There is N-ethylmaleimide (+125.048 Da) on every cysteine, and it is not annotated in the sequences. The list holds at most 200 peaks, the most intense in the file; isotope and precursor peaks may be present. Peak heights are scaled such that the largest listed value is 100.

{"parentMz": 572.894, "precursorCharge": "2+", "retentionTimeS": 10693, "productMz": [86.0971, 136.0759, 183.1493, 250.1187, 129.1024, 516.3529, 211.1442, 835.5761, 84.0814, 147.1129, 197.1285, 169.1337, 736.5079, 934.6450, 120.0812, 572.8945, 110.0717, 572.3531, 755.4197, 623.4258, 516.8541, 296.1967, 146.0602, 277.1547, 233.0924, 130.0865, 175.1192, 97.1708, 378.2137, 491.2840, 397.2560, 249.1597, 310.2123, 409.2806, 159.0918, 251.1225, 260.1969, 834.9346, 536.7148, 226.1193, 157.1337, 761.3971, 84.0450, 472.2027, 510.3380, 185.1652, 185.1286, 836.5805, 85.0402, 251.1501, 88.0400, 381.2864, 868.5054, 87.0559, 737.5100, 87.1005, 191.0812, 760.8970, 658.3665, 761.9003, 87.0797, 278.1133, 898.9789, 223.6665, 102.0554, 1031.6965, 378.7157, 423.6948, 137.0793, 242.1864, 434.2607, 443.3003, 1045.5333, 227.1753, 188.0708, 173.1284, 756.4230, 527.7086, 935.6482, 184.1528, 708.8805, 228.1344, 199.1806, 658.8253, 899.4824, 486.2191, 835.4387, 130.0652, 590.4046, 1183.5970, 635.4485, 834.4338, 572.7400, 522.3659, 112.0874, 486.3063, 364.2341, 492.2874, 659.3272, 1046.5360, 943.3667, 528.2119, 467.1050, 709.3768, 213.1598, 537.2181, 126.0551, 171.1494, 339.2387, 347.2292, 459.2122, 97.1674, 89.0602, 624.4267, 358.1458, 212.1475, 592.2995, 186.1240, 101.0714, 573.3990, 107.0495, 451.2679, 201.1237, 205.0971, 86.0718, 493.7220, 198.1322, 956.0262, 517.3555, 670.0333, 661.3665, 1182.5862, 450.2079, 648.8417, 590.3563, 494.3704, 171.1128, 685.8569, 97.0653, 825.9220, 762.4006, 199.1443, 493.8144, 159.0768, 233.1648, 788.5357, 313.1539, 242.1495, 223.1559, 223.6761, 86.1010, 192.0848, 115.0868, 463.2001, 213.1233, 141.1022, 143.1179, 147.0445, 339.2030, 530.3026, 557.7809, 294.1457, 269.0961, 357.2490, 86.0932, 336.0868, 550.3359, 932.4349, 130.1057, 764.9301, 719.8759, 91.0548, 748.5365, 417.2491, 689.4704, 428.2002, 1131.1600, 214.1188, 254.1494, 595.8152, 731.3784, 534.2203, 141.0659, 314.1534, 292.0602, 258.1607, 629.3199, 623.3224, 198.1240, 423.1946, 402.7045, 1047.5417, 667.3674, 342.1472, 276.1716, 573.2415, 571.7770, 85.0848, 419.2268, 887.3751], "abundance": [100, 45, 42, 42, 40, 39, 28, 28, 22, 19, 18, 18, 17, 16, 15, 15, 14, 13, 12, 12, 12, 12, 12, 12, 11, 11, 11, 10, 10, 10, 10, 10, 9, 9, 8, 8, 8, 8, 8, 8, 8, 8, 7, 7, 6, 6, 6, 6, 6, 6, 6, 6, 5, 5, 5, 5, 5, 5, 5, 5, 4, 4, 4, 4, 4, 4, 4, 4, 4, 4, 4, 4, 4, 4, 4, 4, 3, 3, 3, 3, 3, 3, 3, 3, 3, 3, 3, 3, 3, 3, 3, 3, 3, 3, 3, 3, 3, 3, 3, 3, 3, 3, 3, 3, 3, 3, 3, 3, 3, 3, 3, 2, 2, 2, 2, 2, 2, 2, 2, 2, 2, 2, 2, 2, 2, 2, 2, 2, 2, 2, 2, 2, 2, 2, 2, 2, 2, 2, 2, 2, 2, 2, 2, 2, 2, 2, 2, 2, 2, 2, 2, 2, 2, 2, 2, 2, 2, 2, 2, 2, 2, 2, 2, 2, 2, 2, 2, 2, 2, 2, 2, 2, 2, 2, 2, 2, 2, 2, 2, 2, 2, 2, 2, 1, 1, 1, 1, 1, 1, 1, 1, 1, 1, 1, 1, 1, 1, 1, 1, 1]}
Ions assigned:
  84.0814 immonium K-NH3
  85.0848 immonium K-NH3 M+1
  86.0971 immonium L/I
  110.0717 immonium H
  129.1024 y1-H2O
  130.0865 y1-NH3
  130.1057 y1-H2O M+1
  147.1129 y1
  169.1337 int(PV-CO)
  171.1494 int(VV-CO)
  183.1493 a2
  184.1528 a2 M+1
  185.1652 int(VL-CO)
  197.1285 int(PV)
  198.1322 int(PV) M+1
  199.1443 int(VV)
  199.1806 int(LI-CO)
  211.1442 b2
  212.1475 b2 M+1
  213.1598 int(VL)
  223.1559 int(LH-CO)
  227.1753 int(LI)
  242.1864 y2-H2O
  251.1501 int(LH)
  260.1969 y2
  296.1967 int(PVV)
  310.2123 b3
  364.2341 int(ILH)
  381.2864 a4
  397.2560 y3
  409.2806 b4
  443.3003 b8 2+
  494.3704 a5
  510.3380 y4
  516.3529 y9 2+
  516.8541 y9 2+ M+1
  517.3555 y9 2+ M+2
  522.3659 b5
  572.8945 p 2+
  573.3990 p 2+ M+1
  623.4258 y5
  624.4267 y5 M+1
  635.4485 b6
  736.5079 y6
  737.5100 y6 M+1
  748.5365 b7
  835.5761 y7
  836.5805 y7 M+1
  934.6450 y8
  935.6482 y8 M+1
  1031.6965 y9
First choice: LPVVLILHLK
Posterior probability: 99%
Also possible: none
Mods: none
Elemental formula: C57H101N13O11
Bonds covered: 9 of 9
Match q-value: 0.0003
Protein match: ubiquitinyl hydrolase 1 (Usp10, Q9W0L7)
Location: 1369-1378
Measured neutral mass: 1143.773 Da
Order taken from the database: none
Probably co-isolated: NYPLKFPQLHCLNVGSSIK (4+), giving b2 278.1133, y3 347.2292, y4 434.2607, y5 491.2840, y9 1045.5333, y10 1182.5862

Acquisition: Taxon: Drosophila melanogaster. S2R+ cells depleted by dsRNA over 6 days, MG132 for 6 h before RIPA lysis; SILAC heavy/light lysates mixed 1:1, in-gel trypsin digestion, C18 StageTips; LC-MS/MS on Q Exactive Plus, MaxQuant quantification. The sample: strain: S2R+; material: cells; genotype: control knockdown (lacZ dsRNA). Digestion was done with trypsin. Instrument used: Q Exactive Plus. Fragmentation used: HCD.